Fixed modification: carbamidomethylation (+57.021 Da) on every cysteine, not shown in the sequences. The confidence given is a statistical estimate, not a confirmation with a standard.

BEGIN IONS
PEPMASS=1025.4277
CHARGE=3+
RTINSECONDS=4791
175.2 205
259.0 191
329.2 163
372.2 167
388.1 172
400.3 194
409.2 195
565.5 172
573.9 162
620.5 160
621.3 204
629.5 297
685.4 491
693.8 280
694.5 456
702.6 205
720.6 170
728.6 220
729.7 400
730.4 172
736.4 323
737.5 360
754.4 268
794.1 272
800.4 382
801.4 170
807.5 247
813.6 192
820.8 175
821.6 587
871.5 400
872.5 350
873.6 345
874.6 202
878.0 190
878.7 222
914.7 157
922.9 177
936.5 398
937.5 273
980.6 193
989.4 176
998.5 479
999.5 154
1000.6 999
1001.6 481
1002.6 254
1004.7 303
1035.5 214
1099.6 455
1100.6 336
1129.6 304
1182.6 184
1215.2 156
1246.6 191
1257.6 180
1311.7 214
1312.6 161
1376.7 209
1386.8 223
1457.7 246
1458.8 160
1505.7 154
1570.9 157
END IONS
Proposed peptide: EGGRPAADEDMQEALEEM(+15.99)VEADEM(+15.99)YAR
Estimated probability: 0.99
Modified residues: oxidation on M18 and oxidation on M24
Chemical formula: C123H192N34O52S3
Explained intensity: 52%
Bond coverage: 16 of 26
Taxon: Toxoplasma gondii
Fragment annotation:
175.2,y1
400.3,b4
409.2,y3
565.5,b11 2+
621.3,b7-H2O
629.5,b12 2+
685.4,y5
693.8,b13 2+
720.6,b14-H2O 2+
729.7,b14 2+
736.4,b8-H2O
737.5,b8-NH3
754.4,b8
800.4,y6
801.4,y6 13C
871.5,y7
998.5,b10
999.5,b10 13C
1000.6,y8
1001.6,y8 13C
1099.6,y9
1100.6,y9 13C
1129.6,b11
1246.6,y10
1257.6,b12
1386.8,b13
1457.7,b14
1458.8,b14 13C
1570.9,b15

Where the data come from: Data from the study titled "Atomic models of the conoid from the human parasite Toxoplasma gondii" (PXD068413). Species: Toxoplasma gondii. Protease used: trypsin. The experiment used Orbitrap Eclipse as its mass spectrometer. Fragment tolerance: 0.5 m/z.